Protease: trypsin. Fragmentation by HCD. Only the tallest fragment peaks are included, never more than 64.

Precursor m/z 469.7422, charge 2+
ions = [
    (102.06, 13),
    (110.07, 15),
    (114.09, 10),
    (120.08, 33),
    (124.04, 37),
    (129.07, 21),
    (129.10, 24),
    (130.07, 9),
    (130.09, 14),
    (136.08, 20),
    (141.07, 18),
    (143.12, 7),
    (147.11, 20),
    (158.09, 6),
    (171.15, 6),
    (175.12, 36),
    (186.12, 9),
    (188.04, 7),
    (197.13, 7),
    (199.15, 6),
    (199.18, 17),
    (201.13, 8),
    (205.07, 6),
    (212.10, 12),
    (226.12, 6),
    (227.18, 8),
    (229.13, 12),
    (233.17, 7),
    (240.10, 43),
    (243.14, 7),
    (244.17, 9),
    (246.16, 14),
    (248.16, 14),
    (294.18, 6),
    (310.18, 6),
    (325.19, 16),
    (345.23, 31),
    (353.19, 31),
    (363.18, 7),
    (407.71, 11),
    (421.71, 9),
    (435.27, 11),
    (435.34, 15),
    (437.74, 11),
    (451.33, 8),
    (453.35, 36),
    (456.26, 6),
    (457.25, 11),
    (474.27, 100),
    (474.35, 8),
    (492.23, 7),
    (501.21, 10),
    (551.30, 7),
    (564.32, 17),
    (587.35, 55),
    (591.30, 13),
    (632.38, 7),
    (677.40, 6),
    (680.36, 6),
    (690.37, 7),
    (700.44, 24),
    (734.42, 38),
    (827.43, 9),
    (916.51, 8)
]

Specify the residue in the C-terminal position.
R (arginine).

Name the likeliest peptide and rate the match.
GM[+15.9949]GLEFLR
Match confidence: 99%
Alternative assignments: none

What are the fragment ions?
mz,ion
734.42,y6
175.12,y1
120.08,imm(F)
141.07,b2-CH4SO
564.32,y4
102.06,imm(E)
435.27,y3
437.74,prec-CH4SO++
205.07,b2
677.40,y5
158.09,y1-NH3

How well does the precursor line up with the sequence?
Theory gives m/z 469.7418; the error is then +0.8 ppm.